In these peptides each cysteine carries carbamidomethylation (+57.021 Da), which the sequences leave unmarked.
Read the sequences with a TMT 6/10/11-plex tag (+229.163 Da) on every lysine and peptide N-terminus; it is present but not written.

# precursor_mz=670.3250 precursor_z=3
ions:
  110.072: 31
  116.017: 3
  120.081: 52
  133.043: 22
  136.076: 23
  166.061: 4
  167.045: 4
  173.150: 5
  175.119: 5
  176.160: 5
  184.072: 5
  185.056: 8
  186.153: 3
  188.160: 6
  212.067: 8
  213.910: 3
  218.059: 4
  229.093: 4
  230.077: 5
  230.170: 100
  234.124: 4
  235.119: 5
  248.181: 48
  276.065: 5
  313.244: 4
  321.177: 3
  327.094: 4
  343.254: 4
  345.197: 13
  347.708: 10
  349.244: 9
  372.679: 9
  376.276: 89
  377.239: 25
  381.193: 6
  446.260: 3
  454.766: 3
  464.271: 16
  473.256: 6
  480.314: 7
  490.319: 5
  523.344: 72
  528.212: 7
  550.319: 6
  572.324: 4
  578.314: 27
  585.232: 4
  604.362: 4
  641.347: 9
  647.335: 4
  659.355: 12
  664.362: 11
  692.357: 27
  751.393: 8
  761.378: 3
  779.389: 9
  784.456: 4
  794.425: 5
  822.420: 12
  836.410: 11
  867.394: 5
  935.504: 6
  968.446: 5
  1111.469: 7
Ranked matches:
1) FSNNSGCDNNFFK, probability 99%
Precursor mass error: +0.9 ppm; Explained intensity: 62%; Bond coverage: 10 of 12; Neutral mass: 2007.953 Da; Termini: one end was not made by the enzyme; Residues whose order the peaks leave open: C7-D8, N10-F11
Peak annotations: [(120.081, "immonium F"), (133.043, "immonium C(cam)"), (218.059, "internal-GC"), (229.093, "internal-NN"), (230.077, "internal-DN"), (230.170, "tag ion"), (276.065, "internal-CD"), (349.244, "a1"), (376.276, "y1"), (377.239, "b1"), (446.260, "b2-18"), (464.271, "b2"), (523.344, "y2"), (550.319, "a3"), (578.314, "b3"), (664.362, "a4"), (692.357, "b4"), (751.393, "a5"), (761.378, "b5-18"), (779.389, "b5"), (784.456, "y4"), (836.410, "b6"), (1111.469, "b8")]

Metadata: The sample was obtained from Plasmodium falciparum. Conditions of this sample: run type: fraction series; material: live cells; treatment: SC83288 dose series and vehicle (DMSO); thermal challenge temperature: 37 °C; TMT channels: 10-point SC83288 concentration range and DMSO; fraction: 8. The digest was prepared with trypsin. Instrument: Q Exactive (fragmentation by HCD).